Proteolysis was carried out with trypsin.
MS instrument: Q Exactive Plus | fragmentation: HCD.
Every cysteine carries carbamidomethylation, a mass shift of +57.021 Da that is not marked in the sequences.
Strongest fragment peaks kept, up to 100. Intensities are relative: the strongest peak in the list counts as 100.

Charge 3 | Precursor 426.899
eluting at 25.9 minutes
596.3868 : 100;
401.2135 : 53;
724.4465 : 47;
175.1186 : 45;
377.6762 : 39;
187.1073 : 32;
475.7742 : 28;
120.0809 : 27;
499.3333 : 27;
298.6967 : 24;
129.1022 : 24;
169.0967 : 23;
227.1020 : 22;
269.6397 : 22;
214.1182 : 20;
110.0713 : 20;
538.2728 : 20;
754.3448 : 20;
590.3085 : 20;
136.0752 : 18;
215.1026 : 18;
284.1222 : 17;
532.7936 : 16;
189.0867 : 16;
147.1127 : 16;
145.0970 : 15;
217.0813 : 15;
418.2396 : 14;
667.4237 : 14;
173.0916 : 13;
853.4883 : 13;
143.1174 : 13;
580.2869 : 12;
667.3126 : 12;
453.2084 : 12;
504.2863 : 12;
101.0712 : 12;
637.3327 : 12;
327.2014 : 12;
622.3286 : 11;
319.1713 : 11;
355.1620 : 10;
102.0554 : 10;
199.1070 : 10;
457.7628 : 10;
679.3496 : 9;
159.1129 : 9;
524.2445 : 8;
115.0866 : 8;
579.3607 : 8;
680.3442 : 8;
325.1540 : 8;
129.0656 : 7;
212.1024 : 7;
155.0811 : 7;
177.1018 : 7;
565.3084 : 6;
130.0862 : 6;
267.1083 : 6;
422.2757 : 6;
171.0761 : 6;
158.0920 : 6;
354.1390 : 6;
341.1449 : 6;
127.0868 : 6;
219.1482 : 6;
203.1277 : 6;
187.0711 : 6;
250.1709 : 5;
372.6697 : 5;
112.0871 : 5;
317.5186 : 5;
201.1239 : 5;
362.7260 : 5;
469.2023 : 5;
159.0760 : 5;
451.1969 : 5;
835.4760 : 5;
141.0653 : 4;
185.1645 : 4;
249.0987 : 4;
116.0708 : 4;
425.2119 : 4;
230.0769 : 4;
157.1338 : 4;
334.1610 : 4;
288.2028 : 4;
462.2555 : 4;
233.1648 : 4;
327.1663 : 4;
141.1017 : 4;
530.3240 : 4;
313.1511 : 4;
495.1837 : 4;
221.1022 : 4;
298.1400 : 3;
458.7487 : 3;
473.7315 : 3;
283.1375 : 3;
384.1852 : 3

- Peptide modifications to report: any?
  No modifications to list.

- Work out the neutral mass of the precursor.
  1277.675 Da. Working: subtract the proton mass 1.00728 from the m/z, then multiply by 3.

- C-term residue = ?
  Arginine (R)

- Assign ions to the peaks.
  175.1186 y1 +R | 499.3333 y4 +PVK | 250.1709 y4^2+ | 596.3868 y5 +P | 298.6967 y5^2+ | 667.4237 y6 +A | 724.4465 y7 +G | 362.7260 y7^2+ | 853.4883 y8 +E | 475.7742 y9^2+ +P | 504.2863 y10^2+ +G | 532.7936 y11^2+ +G | 590.3085 y12^2+ +D | 215.1026 b2 +VD | 158.0920 y1-17 | 579.3607 y5-17 | 835.4760 y8-18 | 418.2396 y8-18^2+ | 187.1073 a2 | 212.1024 int. GGP | 230.0769 int. DGG | 284.1222 int. GPE | 341.1449 int. GGPE | 355.1620 int. PEGA | 422.2757 int. PPVK | 102.0554 immonium E | 112.0871 immonium R-17

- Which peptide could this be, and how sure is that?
  VDGGPEGAPPVKR
Reliability: 0.99

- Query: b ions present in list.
  b2.

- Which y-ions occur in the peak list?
  y1, y4, y5, y6, y7, y8, y9, y10, y11 and y12.

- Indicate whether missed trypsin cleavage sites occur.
  The sequence shows 1: after K12.